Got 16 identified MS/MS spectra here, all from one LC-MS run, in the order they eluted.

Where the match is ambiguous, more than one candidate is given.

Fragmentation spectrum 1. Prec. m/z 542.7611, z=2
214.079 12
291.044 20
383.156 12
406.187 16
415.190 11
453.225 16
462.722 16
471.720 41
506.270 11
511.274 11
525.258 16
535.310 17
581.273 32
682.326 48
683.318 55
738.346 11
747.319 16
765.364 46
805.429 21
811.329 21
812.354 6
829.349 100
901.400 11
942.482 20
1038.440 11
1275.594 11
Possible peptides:
1. AAIM[+15.9949]TQYDR: very high
Explained intensity: 43%; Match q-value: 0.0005
Annotated peaks: {"829.349": "y6", "682.326": "y5", "471.720": "y7++", "581.273": "y4", "811.329": "y6-H2O", "462.722": "y7-H2O++"}

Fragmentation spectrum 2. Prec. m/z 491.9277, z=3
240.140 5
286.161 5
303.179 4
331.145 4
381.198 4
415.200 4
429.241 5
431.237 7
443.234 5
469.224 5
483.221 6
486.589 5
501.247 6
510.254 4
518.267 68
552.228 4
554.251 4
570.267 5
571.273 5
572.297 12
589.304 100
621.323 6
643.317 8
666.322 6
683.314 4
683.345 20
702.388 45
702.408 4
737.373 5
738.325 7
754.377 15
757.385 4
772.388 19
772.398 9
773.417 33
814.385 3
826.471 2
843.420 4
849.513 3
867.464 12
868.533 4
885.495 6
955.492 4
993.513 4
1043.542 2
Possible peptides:
1. EKQDSLALASQQR: very high
Explained intensity: 69%; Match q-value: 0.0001
Annotated peaks: {"589.304": "y5", "518.267": "y4", "702.388": "y6", "773.417": "y7", "683.345": "b6-H2O", "772.388": "b7", "754.377": "b7-H2O", "867.464": "b8-H2O", "431.237": "y3", "483.221": "b4-H2O", "501.247": "y4-NH3", "443.234": "b8++", "303.179": "y2", "1043.542": "b10"}

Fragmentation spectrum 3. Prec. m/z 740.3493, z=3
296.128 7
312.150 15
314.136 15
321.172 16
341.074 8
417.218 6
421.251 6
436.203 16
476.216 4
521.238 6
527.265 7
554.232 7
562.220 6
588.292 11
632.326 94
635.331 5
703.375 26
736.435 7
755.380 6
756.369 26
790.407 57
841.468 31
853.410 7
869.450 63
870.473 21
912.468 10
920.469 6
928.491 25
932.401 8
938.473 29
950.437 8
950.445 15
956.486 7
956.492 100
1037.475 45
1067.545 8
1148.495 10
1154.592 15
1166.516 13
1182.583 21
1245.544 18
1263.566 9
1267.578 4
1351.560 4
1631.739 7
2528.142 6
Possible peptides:
1. DSTQRPAISPESC[+57.0215]SAPVDSSK: very high
Explained intensity: 64%; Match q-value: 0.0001
Annotated peaks: {"632.326": "y6", "869.450": "b8", "790.407": "y8", "1037.475": "y10", "938.473": "b9-H2O", "703.375": "y7", "756.369": "b7", "928.491": "a9", "1182.583": "b11", "1245.544": "y12-H2O", "321.172": "y3", "436.203": "y4", "1154.592": "a11", "314.136": "SPE internal", "1166.516": "y11", "1148.495": "y11-H2O", "1263.566": "y12", "932.401": "y9-H2O", "950.437": "y9", "296.128": "SPE-H2O internal", "527.265": "b10++", "1631.739": "y16", "956.486": "b9"}

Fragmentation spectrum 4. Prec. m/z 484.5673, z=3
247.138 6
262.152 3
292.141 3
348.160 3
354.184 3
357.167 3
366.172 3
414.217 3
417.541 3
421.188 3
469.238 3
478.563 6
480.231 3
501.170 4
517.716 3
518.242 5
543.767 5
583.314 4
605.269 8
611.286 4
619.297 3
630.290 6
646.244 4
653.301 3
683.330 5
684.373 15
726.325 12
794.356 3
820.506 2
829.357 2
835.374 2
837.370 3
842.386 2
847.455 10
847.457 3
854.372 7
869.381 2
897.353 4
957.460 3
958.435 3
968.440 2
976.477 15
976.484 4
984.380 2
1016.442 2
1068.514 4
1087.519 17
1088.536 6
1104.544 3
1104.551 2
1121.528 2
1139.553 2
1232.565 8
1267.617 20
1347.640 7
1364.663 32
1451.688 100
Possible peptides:
1. SPYQEYTDHLAK: very high
Explained intensity: 64%; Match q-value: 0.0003
Annotated peaks: {"1451.688": "parent", "1364.663": "y11", "1267.617": "y10", "1087.519": "y9-NH3", "684.373": "y6", "976.477": "y8", "847.455": "y7", "605.269": "b5", "1347.640": "y11-NH3", "478.563": "parent-H2O+++", "543.767": "y9-H2O++", "583.314": "y5", "1104.544": "y9", "348.160": "b3", "480.231": "y8-NH3++", "653.301": "b11++", "869.381": "b7", "984.380": "b8"}

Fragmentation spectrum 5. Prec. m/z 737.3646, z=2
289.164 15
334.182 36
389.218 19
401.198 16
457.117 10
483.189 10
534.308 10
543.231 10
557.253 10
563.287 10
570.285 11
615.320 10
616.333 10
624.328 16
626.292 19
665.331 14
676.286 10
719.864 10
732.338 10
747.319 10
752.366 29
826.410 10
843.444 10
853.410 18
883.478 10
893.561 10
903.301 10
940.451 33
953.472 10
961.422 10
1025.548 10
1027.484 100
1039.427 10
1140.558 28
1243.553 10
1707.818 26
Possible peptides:
1. SVFLSSTSSTSGASR: high
Explained intensity: 45%; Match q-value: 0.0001
Annotated peaks: {"1027.484": "y11", "334.182": "b3", "940.451": "y10", "752.366": "y8", "1140.558": "y12", "853.410": "y9", "665.331": "y7", "534.308": "b5"}

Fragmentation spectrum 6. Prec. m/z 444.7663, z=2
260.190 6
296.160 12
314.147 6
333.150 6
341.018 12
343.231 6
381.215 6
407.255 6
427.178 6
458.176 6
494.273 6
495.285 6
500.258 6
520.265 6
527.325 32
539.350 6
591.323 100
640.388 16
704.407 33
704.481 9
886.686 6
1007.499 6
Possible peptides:
1. ALLPSM[+15.9949]IK: high
Explained intensity: 51%; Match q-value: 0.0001
Annotated peaks: {"591.323": "y5", "704.407": "y6", "296.160": "y5++", "343.231": "y3-CH4SO", "494.273": "y4"}

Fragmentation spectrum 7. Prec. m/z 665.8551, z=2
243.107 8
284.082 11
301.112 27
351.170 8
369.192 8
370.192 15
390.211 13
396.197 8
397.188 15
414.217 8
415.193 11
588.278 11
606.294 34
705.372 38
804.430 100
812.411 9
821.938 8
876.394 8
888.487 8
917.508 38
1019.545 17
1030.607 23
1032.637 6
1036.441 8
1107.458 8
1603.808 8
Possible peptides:
1. NGELIVVSEQSR: high
Explained intensity: 65%; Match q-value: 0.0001
Annotated peaks: {"804.430": "y7", "705.372": "y6", "917.508": "y8", "606.294": "y5", "301.112": "b3", "1030.607": "y9", "390.211": "y3", "588.278": "y5-H2O", "396.197": "b4-H2O"}

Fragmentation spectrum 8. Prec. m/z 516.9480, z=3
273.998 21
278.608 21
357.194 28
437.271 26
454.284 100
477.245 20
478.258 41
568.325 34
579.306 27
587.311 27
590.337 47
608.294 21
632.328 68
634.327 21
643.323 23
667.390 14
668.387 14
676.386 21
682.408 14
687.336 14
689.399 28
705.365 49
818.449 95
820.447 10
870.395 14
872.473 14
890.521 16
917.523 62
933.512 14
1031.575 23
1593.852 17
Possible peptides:
1. LPHEIVEVNPVM[+15.9949]R: high
Explained intensity: 56%; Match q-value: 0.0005
Annotated peaks: {"454.284": "y4-CH4SO", "818.449": "b7", "632.328": "y5", "917.523": "b8", "705.365": "PHEIVE internal", "590.337": "b5", "568.325": "y5-CH4SO", "689.399": "b6", "1031.575": "b9", "477.245": "b4"}

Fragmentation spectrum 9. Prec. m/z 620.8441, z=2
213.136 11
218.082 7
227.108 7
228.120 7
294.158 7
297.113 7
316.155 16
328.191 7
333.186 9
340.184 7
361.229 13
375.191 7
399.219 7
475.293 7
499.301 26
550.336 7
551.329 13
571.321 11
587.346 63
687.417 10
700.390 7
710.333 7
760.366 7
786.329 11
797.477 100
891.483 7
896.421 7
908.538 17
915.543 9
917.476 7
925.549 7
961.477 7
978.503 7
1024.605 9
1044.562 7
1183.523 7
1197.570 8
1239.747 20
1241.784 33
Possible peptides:
1. TDVQPIPEITK: high
Explained intensity: 37%; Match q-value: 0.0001
Annotated peaks: {"797.477": "y7", "587.346": "y5", "316.155": "b3", "1024.605": "y9", "925.549": "y8"}

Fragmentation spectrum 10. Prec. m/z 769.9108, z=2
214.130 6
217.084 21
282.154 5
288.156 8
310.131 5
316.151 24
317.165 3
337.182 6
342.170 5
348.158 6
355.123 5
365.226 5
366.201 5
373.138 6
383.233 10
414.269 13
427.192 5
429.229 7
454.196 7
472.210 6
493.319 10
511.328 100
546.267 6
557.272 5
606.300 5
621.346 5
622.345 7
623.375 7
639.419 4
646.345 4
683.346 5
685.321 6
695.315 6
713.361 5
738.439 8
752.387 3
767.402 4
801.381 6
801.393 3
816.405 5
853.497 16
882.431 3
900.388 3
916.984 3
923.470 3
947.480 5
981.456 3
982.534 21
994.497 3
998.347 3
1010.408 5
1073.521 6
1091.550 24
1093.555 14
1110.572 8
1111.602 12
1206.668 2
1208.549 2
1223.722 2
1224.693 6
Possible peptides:
1. TDVIQEDVQPPGLK: very high
Explained intensity: 49%; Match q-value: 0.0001
Annotated peaks: {"511.328": "y5", "316.151": "b3", "217.084": "b2", "982.534": "y9", "1093.555": "y10-NH3", "414.269": "y4", "1110.572": "y10", "288.156": "a3", "738.439": "y7", "429.229": "b4", "622.345": "y6-NH3", "373.138": "QED internal", "355.123": "QED-H2O internal", "882.431": "b8-H2O"}

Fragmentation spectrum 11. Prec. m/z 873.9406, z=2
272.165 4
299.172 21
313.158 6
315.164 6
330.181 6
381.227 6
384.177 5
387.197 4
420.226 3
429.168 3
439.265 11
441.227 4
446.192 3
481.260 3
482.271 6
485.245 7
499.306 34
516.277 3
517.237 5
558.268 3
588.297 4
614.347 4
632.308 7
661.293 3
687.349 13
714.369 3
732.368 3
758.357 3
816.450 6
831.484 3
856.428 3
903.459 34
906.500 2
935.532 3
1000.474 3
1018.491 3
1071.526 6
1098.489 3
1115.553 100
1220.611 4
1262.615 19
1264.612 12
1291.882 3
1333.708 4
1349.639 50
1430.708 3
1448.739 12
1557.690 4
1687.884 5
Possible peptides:
1. IGQVSFPDSESTPGIGR: high
Explained intensity: 64%; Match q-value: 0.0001
Annotated peaks: {"1115.553": "y11", "1349.639": "y13", "499.306": "y5", "903.459": "y9", "299.172": "b3", "1262.615": "y12", "1448.739": "y14", "482.271": "y5-NH3", "614.347": "b6-H2O", "1018.491": "y10", "429.168": "PDSE internal", "558.268": "y11++", "1000.474": "y10-H2O", "1098.489": "y11-NH3", "1430.708": "y14-H2O"}

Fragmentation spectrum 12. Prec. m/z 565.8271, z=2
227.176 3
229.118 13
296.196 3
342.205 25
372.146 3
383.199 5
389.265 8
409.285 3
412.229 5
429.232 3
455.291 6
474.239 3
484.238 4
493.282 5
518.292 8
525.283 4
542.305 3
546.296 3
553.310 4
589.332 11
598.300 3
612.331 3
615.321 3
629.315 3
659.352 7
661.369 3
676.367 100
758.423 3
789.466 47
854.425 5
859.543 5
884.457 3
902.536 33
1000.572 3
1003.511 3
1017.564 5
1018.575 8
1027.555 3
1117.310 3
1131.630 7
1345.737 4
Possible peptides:
1. IDLISAETIR: very high
Explained intensity: 56%; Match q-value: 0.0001
Annotated peaks: {"676.367": "y6", "902.536": "y8", "342.205": "b3", "229.118": "b2", "589.332": "y5", "518.292": "y4", "659.352": "y6-NH3", "455.291": "b4", "1017.564": "y9", "227.176": "LI internal"}

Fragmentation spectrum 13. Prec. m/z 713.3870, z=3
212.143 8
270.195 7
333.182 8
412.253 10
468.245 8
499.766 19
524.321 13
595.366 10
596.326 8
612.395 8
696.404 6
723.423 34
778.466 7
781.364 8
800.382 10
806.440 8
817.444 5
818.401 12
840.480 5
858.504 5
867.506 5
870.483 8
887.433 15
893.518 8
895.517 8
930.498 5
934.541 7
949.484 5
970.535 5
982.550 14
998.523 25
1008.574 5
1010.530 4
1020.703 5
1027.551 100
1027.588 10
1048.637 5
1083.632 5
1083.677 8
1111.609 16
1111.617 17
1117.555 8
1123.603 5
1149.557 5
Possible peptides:
1. LRDPLQM[+15.9949]QLPIQQIDAKD: high
Explained intensity: 51%; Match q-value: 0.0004
Annotated peaks: {"1027.551": "y9", "723.423": "b6", "998.523": "b8", "499.766": "b8++", "1111.609": "b9", "595.366": "b5", "800.382": "y7-NH3", "596.326": "b10-NH3++", "333.182": "y3", "270.195": "b2", "930.498": "y8", "1123.603": "y10-NH3", "1010.530": "y9-NH3"}

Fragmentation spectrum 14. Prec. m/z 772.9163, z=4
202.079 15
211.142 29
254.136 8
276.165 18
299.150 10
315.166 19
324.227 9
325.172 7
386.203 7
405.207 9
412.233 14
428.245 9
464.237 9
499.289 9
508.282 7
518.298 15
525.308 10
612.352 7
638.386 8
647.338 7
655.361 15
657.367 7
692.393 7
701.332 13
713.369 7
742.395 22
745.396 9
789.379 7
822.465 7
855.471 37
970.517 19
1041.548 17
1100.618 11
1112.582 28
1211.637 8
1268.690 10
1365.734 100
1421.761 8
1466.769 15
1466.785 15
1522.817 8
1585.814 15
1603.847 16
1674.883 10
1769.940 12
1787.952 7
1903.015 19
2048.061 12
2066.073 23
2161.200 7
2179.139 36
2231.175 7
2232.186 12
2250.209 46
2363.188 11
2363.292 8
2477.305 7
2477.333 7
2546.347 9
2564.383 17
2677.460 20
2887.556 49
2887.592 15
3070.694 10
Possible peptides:
1. NSPLISNLALYDIAHTPGVAADLSHIETR: very high
Explained intensity: 70%; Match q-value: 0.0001
Annotated peaks: {"1365.734": "y13", "2887.556": "y27", "2250.209": "y21", "855.471": "y7", "2179.139": "y20", "1112.582": "y10", "2066.073": "y19", "742.395": "y6", "2677.460": "y25", "970.517": "y8", "1903.015": "y18", "276.165": "y2", "1041.548": "y9", "2564.383": "y24", "1603.847": "y15", "1466.769": "y14", "518.298": "y4", "202.079": "b2", "655.361": "y5", "1585.814": "y15-H2O", "2232.186": "y21-H2O", "2048.061": "b20", "1769.940": "y17-H2O", "2363.188": "y22", "1268.690": "y12", "1674.883": "y16", "525.308": "b5", "2546.347": "y24-H2O", "405.207": "y3", "428.245": "y7++", "1211.637": "y11", "1787.952": "y17", "508.282": "b5-NH3", "612.352": "b6", "2477.305": "y23"}

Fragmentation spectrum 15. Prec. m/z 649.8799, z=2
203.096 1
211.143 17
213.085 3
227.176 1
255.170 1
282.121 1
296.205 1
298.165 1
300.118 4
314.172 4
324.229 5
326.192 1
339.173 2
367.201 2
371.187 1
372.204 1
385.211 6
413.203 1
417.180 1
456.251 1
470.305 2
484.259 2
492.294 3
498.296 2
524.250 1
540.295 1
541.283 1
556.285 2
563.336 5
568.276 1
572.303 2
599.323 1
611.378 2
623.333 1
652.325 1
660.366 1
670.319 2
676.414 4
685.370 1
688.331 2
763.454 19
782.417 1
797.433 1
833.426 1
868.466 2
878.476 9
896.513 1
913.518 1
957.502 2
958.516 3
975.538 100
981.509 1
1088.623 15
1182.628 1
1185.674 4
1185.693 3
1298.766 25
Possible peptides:
1. LPIPDSIAGFIR: very high
Explained intensity: 68%; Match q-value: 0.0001
Annotated peaks: {"975.538": "y9", "763.454": "y7", "211.143": "b2", "1088.623": "y10", "878.476": "y8", "563.336": "y5", "324.229": "b3", "676.414": "y6", "300.118": "PDS internal", "1185.674": "y11", "492.294": "y4", "958.516": "y9-NH3", "957.502": "y9-H2O", "623.333": "b6", "413.203": "IPDS internal"}

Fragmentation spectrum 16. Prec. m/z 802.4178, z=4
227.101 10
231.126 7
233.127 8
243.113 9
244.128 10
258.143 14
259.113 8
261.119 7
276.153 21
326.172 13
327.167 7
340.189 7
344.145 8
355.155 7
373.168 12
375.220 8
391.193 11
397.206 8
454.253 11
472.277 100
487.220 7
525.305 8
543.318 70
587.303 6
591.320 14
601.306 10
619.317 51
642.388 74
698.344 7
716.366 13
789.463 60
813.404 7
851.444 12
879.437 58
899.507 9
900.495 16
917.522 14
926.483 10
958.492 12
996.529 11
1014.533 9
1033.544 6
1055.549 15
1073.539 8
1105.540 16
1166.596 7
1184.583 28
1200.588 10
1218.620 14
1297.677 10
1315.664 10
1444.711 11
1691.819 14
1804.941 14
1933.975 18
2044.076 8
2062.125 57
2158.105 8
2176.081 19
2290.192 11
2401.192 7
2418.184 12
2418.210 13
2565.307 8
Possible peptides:
1. KDEVFPYPEISKEELEEINQFVAPVEK: very high
Explained intensity: 73%; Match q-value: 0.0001
Annotated peaks: {"472.277": "y4", "642.388": "y6", "543.318": "y5", "789.463": "y7", "879.437": "b7", "619.317": "b5", "276.153": "y2", "2176.081": "b18", "1933.975": "b16", "1105.540": "b9", "900.495": "y8-NH3", "258.143": "y2-H2O", "917.522": "y8", "591.320": "a5", "1218.620": "b10", "1691.819": "b14", "1804.941": "b15", "326.172": "PVE internal", "716.366": "b6", "2418.184": "b20", "958.492": "b8-H2O", "373.168": "b3", "227.101": "b2-NH3", "244.128": "b2", "1200.588": "b10-H2O", "601.306": "b5-H2O", "1014.533": "y9-NH3", "243.113": "NQ internal", "899.507": "y8-H2O", "525.305": "y5-H2O", "2158.105": "b18-H2O", "375.220": "y3", "2565.307": "b21", "344.145": "DEV internal", "2401.192": "b20-NH3", "340.189": "PEI internal", "487.220": "PYPE internal", "355.155": "b3-H2O", "698.344": "b6-H2O"}

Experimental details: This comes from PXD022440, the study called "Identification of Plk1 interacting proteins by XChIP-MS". The sample under study is from Xenopus laevis. Formaldehyde cross-linked nuclei, sonication, immunoprecipitation with anti-Plk1 or pre-immune serum on protein A Sepharose, short SDS-PAGE, in-gel trypsin digestion; nanoRSLC C18 75 cm, 180 min gradient, TripleTOF 4600, DDA top 20 CID. Sample details: material: chromatin immunoprecipitate from sperm nuclei replicated in egg extract; extract: formaldehyde cross-linked chromatin immunoprecipitation, in-gel tryptic digest. Enzyme: trypsin. The peptides were measured on TripleTOF 4600.